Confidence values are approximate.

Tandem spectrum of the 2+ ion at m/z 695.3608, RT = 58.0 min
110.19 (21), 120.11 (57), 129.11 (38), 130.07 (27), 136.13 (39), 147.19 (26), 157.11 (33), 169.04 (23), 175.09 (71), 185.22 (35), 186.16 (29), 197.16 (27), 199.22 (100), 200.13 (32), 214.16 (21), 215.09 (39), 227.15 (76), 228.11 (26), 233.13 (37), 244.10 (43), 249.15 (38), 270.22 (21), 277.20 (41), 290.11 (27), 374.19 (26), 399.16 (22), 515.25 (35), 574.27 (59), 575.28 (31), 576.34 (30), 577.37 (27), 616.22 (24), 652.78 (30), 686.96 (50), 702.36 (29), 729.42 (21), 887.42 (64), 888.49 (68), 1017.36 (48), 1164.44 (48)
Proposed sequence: LLFEGQQGNIDR
Assignment confidence: 0.99
Other possibilities: nothing close
PTMs: none; Calculated mass: 1388.7048 Da; Precursor error: +1.6 ppm; Matched intensity: 35%; Protein match: Putative DNA-directed RNA polymerase beta' subunit (SPN3US_0035, G5DEC8); Position in protein: 665-676; Organism: Salmonella phage; Neutral mass: 1388.707 Da; Order not shown by the fragments: G5-Q6, G8-I10
Peak labels: 120.11 [imm. F], 157.11 [y1-H2O], 175.09 [y1], 199.22 [a2], 227.15 [b2], 290.11 [y2], 374.19 [b3], 574.27 [y5], 702.36 [y6], 887.42 [y8]

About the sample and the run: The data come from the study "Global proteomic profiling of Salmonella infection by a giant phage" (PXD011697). Organism of origin: Salmonella phage SPN3US. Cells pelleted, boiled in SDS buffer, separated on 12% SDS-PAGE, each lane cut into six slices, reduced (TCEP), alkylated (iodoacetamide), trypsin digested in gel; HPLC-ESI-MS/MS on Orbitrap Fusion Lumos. Recorded for this sample: material: cells; medium: M9CA medium with glucose. The sample was digested using trypsin. Acquisition was done on Orbitrap Fusion Lumos. Fragment m/z values are accurate only to about 0.5.